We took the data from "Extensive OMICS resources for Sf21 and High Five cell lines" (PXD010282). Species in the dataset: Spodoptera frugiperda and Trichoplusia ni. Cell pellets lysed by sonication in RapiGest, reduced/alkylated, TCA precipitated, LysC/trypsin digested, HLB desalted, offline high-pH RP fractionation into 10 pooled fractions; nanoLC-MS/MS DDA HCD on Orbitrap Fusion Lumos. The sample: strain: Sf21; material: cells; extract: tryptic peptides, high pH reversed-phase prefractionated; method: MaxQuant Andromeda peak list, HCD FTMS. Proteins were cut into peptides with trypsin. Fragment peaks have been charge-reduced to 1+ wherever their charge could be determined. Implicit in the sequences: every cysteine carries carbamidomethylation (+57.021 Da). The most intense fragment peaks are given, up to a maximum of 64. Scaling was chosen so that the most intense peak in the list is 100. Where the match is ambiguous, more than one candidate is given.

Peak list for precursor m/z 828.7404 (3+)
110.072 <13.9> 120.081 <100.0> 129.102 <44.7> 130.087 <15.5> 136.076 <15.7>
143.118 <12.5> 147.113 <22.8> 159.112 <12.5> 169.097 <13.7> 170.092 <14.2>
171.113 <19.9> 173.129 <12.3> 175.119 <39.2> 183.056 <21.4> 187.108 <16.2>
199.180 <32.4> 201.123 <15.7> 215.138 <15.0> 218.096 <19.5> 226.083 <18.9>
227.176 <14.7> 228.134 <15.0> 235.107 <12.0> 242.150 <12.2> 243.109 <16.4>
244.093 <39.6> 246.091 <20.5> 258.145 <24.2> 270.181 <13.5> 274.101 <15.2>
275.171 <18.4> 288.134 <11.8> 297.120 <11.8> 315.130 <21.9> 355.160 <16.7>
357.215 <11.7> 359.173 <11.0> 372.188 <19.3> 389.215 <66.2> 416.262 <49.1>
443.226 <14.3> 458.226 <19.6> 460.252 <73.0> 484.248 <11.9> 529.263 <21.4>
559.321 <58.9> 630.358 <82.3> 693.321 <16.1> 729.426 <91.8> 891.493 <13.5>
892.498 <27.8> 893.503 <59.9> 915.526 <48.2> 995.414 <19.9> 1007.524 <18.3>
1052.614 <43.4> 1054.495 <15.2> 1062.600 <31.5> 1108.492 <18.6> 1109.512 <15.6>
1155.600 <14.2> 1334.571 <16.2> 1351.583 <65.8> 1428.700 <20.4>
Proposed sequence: KDDVAM[Oxidation]W[Trp->Kynurenin]EINEAFSVVAVANQK [90%]
Modified residues: oxidation on M6 and oxidation to kynurenine on W7 | Molecular formula: C108H170N28O37S | Order not shown by the fragments: K1-V4, M6-E8, N10-E11, S14-V15
Fragment ions: {"y1 +K": 147.113, "y2 +Q": 275.171, "y3 +N": 389.215, "y4 +A": 460.252, "y5 +V": 559.321, "y6 +A": 630.358, "y7 +V": 729.426, "y9 +SV": 915.526, "y10 +F": 1062.600, "b4": 458.226, "b5 +A": 529.263, "b8 +M[Oxidation]W[Trp->Kynurenin]E": 995.414, "b9 +I": 1108.492, "b11 +NE": 1351.583, "y1-H2O": 129.102, "y1-NH3": 130.087, "y2-NH3": 258.145, "y3-NH3": 372.188, "y4-NH3": 443.226, "internal VA-CO": 143.118, "internal SV-CO": 159.112, "internal SV-H2O": 169.097, "internal VA": 171.113, "internal SV": 187.108, "internal NE-H2O": 226.083, "internal IN": 228.134, "internal FS": 235.107, "internal AVA": 242.150, "internal NQ": 243.109, "internal NE": 244.093, "internal VVA": 270.181, "internal NEA-H2O": 297.120, "internal NEA": 315.130, "internal SVVA": 357.215, "immonium F": 120.081}